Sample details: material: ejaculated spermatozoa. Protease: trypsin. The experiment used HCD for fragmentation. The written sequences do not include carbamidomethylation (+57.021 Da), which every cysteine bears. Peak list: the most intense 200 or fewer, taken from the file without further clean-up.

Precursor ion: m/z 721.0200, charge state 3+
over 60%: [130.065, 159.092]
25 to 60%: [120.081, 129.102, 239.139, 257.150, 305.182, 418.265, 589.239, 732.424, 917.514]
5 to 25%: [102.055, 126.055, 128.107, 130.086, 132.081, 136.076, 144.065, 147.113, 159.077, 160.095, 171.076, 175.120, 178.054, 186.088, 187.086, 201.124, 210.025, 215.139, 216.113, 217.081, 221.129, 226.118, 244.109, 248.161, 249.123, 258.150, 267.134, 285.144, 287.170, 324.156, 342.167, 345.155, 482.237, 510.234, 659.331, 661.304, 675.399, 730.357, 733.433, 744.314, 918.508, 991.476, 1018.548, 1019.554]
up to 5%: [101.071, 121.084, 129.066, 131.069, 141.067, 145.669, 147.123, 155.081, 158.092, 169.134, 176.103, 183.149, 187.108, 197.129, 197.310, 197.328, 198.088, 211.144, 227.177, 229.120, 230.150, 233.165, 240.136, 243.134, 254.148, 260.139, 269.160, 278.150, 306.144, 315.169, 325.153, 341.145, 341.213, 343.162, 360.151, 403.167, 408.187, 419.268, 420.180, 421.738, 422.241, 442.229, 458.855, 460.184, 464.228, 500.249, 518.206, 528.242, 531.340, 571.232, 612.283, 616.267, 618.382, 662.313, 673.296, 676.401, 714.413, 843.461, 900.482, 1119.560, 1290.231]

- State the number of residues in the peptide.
  Peptide length = 21 residues.

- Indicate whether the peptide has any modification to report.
  Yes; acetylation on the N-terminus.

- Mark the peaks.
  147.11 is y1; 248.16 is y2; 305.18 is y3; 418.27 is y4; 531.34 is y5; 618.38 is y6; 675.40 is y7; 732.42 is y8; 917.51 is y10; 1018.55 is y11; 285.14 is b2; 342.17 is b3; 528.24 is b4; 744.31 is b6; 129.10 is y1-H2O; 130.09 is y1-NH3; 230.15 is y2-H2O; 287.17 is y3-H2O; 201.12 is y4-NH3(2+); 714.41 is y8-H2O; 843.46 is y9-NH3; 421.74 is y9-H2O(2+); 900.48 is y10-NH3; 267.13 is b2-H2O; 324.16 is b3-H2O; 510.23 is b4-H2O; 144.07 is a1; 257.15 is a2; 500.25 is a4; 141.07 is int. TG-H2O; 158.09 is int. GQ-CO; 159.08 is int. TG; 186.09 is int. GQ; 216.11 is int. GW-CO; 217.08 is int. TD; 227.18 is int. IL; 244.11 is int. GW; 345.16 is int. GWT; 460.18 is int. GWTD; 101.07 is immonium Q; 102.06 is immonium E; 159.09 is immonium W; 160.10 is immonium W iso1; 419.27 is y4 iso1; 422.24 is y9-H2O(2+) iso1; 676.40 is y7 iso1; 733.43 is y8 iso1; 1019.55 is y11 iso1

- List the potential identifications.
  (ac)-EIGWTDVGGWTGQGGSILGTK - probable, 90%

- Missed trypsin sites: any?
  No missed sites.